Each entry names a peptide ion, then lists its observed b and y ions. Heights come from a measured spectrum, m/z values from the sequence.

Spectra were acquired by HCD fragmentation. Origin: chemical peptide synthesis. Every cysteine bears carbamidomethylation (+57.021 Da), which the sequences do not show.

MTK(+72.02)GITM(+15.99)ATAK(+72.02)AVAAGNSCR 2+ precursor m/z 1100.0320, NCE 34
175.12 692 y1
233.10 232 b2
433.21 428 b3
490.23 999 b4
593.25 319 y5
603.32 252 b5

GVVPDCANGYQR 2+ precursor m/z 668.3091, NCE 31
157.10 580 b2
175.12 999 y1
256.17 110 b3
303.18 98 y2
353.22 5 b4
434.69 10 y7(2+)
466.24 63 y3
468.25 28 b5
540.73 884 y9(2+)
590.26 130 y10(2+)
637.31 90 y5
699.31 25 b7
708.34 188 y6
813.36 58 b8
868.37 226 y7
983.40 155 y8
1080.45 533 y9
1179.52 17 y10

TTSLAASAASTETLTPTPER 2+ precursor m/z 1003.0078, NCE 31
175.12 196 y1
203.10 97 b2
290.13 149 b3
401.21 383 y3
403.22 110 b4
474.26 180 b5
502.26 56 y4
545.29 95 b6
599.31 999 y5
616.31 82 y11(2+)
632.33 39 b7
651.83 5 y12(2+)
687.35 26 y13(2+)
700.36 835 y6
703.36 82 b8
766.38 7 y15(2+)
774.40 45 b9
801.90 3 y16(2+)
813.45 115 y7
861.43 22 b10
914.49 253 y8
962.48 18 b11
1043.54 185 y9
1091.52 4 b12
1144.58 203 y10
1192.57 4 b13
1231.62 673 y11
1302.65 558 y12
1305.65 4 b14
1373.69 360 y13
1460.72 519 y14
1531.76 277 y15
1602.80 137 y16
1604.80 43 b17
1701.85 5 b18
1715.88 4 y17

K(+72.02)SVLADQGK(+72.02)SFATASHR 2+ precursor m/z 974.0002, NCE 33
175.12 577 y1
288.16 414 b2
312.18 202 y2
387.22 999 b3
399.21 183 y3
470.25 210 y4
500.31 194 b4
571.29 306 y5
642.33 262 y6
789.40 303 y7
876.43 464 y8
1133.57 529 y10
1261.63 431 y11
1376.66 474 y12
1447.69 447 y13
1560.78 144 y14

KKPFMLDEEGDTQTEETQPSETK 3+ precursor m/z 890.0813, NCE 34
129.10 217 b2(2+)
147.11 66 y1
248.16 151 y2
257.20 138 b2
464.24 66 y4
501.32 64 b4
561.29 999 y5
645.81 81 b11(2+)
696.33 44 b12(2+)
745.44 62 b6
790.39 189 y7
810.88 50 b14(2+)
860.47 72 b7
919.44 254 y8
1048.48 190 y9
1118.56 39 b9
1149.53 310 y10
1277.59 45 y11
1290.60 126 b11
1391.65 38 b12

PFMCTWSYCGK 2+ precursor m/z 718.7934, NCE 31
147.11 782 y1
204.13 209 y2
245.13 999 b2
364.16 681 y3
376.17 184 b3
527.23 139 y4
536.20 100 b4
614.26 365 y5
637.25 126 b5
800.34 252 y6
901.39 123 y7
1061.42 318 y8
1192.46 375 y9
1339.53 17 y10

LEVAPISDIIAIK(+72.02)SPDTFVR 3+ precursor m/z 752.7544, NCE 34
175.12 270 y1
243.13 595 b2
274.19 33 y2
342.20 222 b3
367.70 79 y6(2+)
411.21 18 y7(2+)
413.24 130 b4
421.26 47 y3
510.29 48 b5
511.27 26 y8(2+)
522.30 360 y4
567.81 21 y9(2+)
623.38 39 b6
637.33 92 y5
710.41 204 b7
734.38 654 y6
821.42 999 y7
825.44 294 b8
938.52 217 b9
1021.53 641 y8
1051.60 71 b10
1122.64 67 b11
1134.62 343 y9
1205.65 425 y10
1235.72 22 b12
1318.74 145 y11
1431.82 27 y12
1633.88 28 y14

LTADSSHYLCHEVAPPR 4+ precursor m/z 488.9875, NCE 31
175.12 948 y1
215.14 495 b2
272.17 349 y2
286.18 16 b3
360.19 72 y9(3+)
369.22 948 y3
403.22 305 y7(2+)
440.26 983 y4
483.23 266 y8(2+)
518.25 145 y13(3+)
539.33 999 y5
539.78 220 y9(2+)
556.59 286 y14(3+)
574.76 18 b10(2+)
580.27 744 y15(3+)
613.95 618 y16(3+)
621.31 688 y10(2+)
668.37 416 y6
689.84 437 y11(2+)
707.81 50 b12(2+)
712.33 17 b7
733.35 165 y12(2+)
776.87 464 y13(2+)
805.43 217 y7
834.38 693 y14(2+)
875.39 12 b8
965.46 198 y8
1078.55 145 y9
1241.61 118 y10

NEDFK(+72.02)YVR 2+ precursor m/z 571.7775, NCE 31
175.12 999 y1
244.09 376 b2
274.19 246 y2
359.12 96 b3
392.72 49 y5(2+)
437.25 569 y3
637.37 428 y4
706.30 17 b5
784.44 419 y5
899.46 912 y6
968.44 26 b7
1028.50 65 y7

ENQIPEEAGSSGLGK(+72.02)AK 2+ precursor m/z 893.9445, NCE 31
147.11 31 y1
218.15 48 y2
244.09 166 b2
372.15 892 b3
418.27 20 y3
475.29 77 y4
485.24 136 b4
538.78 2 y11(2+)
582.29 6 b5
588.37 24 y5
645.39 64 y6
651.83 98 y13(2+)
708.37 42 y14(2+)
711.33 2 b6
732.43 53 y7
772.40 3 y15(2+)
819.46 21 y8
820.89 4 b16(2+)
876.48 141 y9
911.41 3 b8
947.52 101 y10
1076.56 61 y11
1205.60 38 y12
1302.65 999 y13
1312.60 1 b13
1415.74 24 y14

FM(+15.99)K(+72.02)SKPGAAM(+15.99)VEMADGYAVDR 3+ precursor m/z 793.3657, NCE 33
175.12 673 y1
290.15 85 y2
295.11 242 b2
312.16 49 y5(2+)
389.21 79 y3
460.25 194 y4
495.23 263 b3
503.75 37 b9(2+)
577.27 307 b10(2+)
582.26 86 b4
623.31 99 y5
626.81 116 b11(2+)
680.34 876 y6
691.33 132 b12(2+)
795.36 683 y7
834.87 129 y16(2+)
866.40 999 y8
935.47 48 b8
997.44 916 y9
1006.50 142 b9
1042.49 224 y19(2+)
1126.48 716 y10
1153.54 52 b10
1225.55 324 y11
1668.74 83 y16

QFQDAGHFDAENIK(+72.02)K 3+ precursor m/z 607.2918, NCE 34
147.11 394 y1
276.13 164 b2
347.23 999 y2
460.31 98 y3
574.36 211 y4
587.30 140 y9(2+)
615.81 134 y10(2+)
651.33 171 y11(2+)
703.40 104 y5
708.84 200 y12(2+)
774.44 212 y6
846.40 42 y14(2+)
889.46 440 y7
1036.53 489 y8

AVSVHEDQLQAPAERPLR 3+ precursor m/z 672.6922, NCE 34
171.11 247 b2
175.12 309 y1
258.14 325 b3
271.18 52 y4(2+)
385.26 117 y3
419.75 75 y7(2+)
455.27 67 y8(2+)
494.27 36 b5
519.30 63 y9(2+)
575.84 35 y10(2+)
638.32 30 b12(2+)
639.87 353 y11(2+)
673.84 26 b13(2+)
697.38 475 y12(2+)
738.34 39 b7
738.36 39 b14(2+)
761.90 878 y13(2+)
816.41 68 b15(2+)
830.43 999 y14(2+)
838.49 59 y7
866.40 84 b8
879.97 165 y15(2+)
909.53 49 y8
923.48 522 y16(2+)
979.48 49 b9

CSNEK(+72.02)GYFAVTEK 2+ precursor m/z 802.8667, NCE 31
147.11 375 y1
248.07 3 b2
276.16 190 y2
377.20 972 y3
476.27 424 y4
547.31 420 y5
557.79 44 y9(2+)
622.31 18 y10(2+)
694.38 373 y6
748.29 84 b6
857.44 151 y7
914.46 999 y8
1114.58 318 y9
1243.62 197 y10
1357.66 45 y11
1444.70 49 y12